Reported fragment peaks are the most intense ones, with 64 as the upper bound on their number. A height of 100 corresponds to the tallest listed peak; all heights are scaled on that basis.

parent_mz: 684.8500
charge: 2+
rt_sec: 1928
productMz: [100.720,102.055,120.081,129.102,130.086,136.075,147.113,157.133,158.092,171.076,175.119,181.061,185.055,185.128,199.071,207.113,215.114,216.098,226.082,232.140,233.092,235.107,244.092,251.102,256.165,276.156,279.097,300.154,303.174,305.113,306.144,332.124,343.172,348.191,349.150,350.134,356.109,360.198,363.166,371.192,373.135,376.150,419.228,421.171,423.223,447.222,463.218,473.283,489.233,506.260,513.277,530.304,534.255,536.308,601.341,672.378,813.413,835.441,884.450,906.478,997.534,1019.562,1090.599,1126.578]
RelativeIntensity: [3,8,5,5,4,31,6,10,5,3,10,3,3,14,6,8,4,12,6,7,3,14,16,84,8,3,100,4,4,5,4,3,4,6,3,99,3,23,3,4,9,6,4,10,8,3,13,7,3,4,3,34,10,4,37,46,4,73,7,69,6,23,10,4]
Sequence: DYALAYAAGIGAGR - confident
Modified residues: none
Elemental formula: C61H93N17O19
Share of listed intensity explained: 82%
Cleavages seen: 12 of 13
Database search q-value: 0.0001
Order not fixed by the main ion series: D1-Y2
Peak labels:
* 175.119 = y1
* 232.140 = y2
* 303.174 = y3
* 360.198 = y4
* 473.283 = y5
* 530.304 = y6
* 601.341 = y7
* 672.378 = y8
* 835.441 = y9
* 906.478 = y10
* 1019.562 = y11
* 1090.599 = y12
* 279.097 = b2
* 350.134 = b3
* 463.218 = b4
* 534.255 = b5
* 158.092 = y1-17
* 215.114 = y2-17
* 343.172 = y4-17
* 513.277 = y6-17
* 332.124 = b3-18
* 251.102 = a2
* 506.260 = a5
* 157.133 = int AL-28
* 185.128 = int AL
* 207.113 = int YA-28
* 235.107 = int YA
* 256.165 = int ALA
* 306.144 = int AYA
* 348.191 = int YAL
* 363.166 = int YAAG
* 419.228 = int YALA
* 136.075 = immonium Y
Probable second peptide in the scan: NEELANYLFEK (2+), giving y1 147.113, b2 244.092, y2 276.156, b3 373.135, y3 423.223, y4 536.308, y6 813.413, y7 884.450, y8 997.534, y9 1126.578

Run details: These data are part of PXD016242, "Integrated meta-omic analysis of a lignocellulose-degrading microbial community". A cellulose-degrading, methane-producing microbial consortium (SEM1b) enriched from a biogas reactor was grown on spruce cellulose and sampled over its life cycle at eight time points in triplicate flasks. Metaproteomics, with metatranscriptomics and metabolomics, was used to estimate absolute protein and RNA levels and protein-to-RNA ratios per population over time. Sample details: organism: SEM1b microbial consortium (Ruminiclostridium thermocellum, Coprothermobacter proteolyticus, Methanothermobacter thermautotrophicus and others); material: cells from culture; medium: spruce cellulose medium; time: 13 h. The proteins underwent trypsin digestion. The spectra come from Q Exactive, and fragmentation was by HCD.